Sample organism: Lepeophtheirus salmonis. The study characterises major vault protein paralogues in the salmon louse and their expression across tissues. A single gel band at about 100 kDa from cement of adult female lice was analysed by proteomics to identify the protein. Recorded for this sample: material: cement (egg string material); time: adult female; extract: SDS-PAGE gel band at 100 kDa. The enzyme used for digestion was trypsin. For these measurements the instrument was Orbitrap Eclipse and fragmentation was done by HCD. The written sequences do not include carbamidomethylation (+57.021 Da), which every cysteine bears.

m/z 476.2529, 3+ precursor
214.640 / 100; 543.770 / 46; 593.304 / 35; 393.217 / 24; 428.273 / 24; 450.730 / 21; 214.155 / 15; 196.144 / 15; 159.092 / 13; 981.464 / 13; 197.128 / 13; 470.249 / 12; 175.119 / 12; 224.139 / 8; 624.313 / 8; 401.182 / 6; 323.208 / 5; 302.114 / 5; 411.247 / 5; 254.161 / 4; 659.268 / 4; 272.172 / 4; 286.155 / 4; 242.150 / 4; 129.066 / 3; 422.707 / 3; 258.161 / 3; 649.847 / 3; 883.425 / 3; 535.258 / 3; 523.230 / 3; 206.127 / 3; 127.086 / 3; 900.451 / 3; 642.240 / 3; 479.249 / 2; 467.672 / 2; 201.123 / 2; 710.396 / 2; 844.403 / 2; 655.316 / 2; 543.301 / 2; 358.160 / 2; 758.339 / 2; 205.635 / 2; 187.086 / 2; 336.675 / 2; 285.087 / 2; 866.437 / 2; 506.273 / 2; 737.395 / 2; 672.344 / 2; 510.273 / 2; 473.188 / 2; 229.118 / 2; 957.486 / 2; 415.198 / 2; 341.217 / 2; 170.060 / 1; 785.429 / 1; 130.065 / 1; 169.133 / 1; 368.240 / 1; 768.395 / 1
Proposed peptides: {"QIVWDLEDPRR": "very high, 99%"}
Modifications: none
Theoretical neutral mass: 1425.7365 Da
Error: +0.3 ppm
Precursor neutral mass: 1425.737 Da
Identified fragments:
- 175.119: y1
- 428.273: y3
- 214.640: y3(2+)
- 543.301: y4
- 672.344: y5
- 336.675: y5(2+)
- 785.429: y6
- 393.217: y6(2+)
- 900.451: y7
- 450.730: y7(2+)
- 543.770: y8(2+)
- 593.304: y9(2+)
- 649.847: y10(2+)
- 242.150: b2
- 341.217: b3
- 411.247: y3-NH3
- 206.127: y3-NH3(2+)
- 655.316: y5-NH3
- 768.395: y6-NH3
- 883.425: y7-NH3
- 535.258: y8-NH3(2+)
- 224.139: b2-H2O
- 323.208: b3-H2O
- 510.273: b4-NH3
- 624.313: b5-H2O
- 737.395: b6-H2O
- 866.437: b7-H2O
- 981.464: b8-H2O
- 214.155: a2
- 470.249: prec-H2O(3+)
- 201.123: int DL-CO
- 229.118: int DL
- 254.161: int PR
- 258.161: int VW-CO
- 286.155: int VW
- 302.114: int WD
- 358.160: int DLE
- 401.182: int VWD
- 415.198: int WDL
- 473.188: int DLED
- 159.092: imm(W)